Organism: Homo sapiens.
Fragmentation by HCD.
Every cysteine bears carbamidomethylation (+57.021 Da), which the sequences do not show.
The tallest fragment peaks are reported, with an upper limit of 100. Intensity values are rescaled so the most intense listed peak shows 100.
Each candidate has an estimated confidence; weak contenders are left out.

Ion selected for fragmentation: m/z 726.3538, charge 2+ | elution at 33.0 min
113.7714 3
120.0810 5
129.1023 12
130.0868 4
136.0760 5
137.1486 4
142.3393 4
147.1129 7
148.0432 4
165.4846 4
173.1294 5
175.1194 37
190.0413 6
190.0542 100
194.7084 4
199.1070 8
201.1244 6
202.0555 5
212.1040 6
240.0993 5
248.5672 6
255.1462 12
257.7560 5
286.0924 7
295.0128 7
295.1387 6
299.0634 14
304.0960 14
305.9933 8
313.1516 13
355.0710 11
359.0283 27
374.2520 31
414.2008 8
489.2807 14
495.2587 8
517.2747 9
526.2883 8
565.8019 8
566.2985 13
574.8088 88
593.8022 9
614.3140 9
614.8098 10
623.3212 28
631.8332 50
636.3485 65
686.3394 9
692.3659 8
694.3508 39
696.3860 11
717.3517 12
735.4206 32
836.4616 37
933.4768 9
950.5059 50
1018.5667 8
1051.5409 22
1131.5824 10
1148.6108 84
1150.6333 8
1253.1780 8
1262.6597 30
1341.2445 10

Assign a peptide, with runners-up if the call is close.
(+42.01)-M(+15.99)NPTNTVFDAKR (prob. 99%)

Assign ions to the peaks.
190.0542: b(1), 574.8088: y(10)(2+), 1148.6108: y(10), 636.3485: y(5), 631.8332: y(11)(2+), 950.5059: y(8), 694.3508: p-CH4SO(2+), 175.1194: y(1), 836.4616: y(7), 735.4206: y(6), 374.2520: y(3), 1262.6597: y(11), 623.3212: y(11)-NH3(2+), 1051.5409: y(9), 489.2807: y(4), 304.0960: b(2), 313.1516: internal NPT, 566.2985: y(10)-NH3(2+), 717.3517: p-H2O(2+), 1131.5824: y(10)-NH3, 517.2747: y(9)-H2O(2+), 933.4768: y(8)-NH3, 526.2883: y(9)(2+), 565.8019: y(10)-H2O(2+), 414.2008: internal PTNT, 199.1070: internal PT, 295.1387: internal NPT-H2O, 212.1040: internal NP, 201.1244: internal TV, 240.0993: b(2)-CH4SO, 173.1294: internal TV-CO, 120.0810: F immonium

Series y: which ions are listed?
y1, y3, y4, y5, y6, y7, y8, y9, y10 and y11.

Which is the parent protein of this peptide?
Heat shock cognate 71 kDa protein (HSPA8, P11142), residues 61 to 72.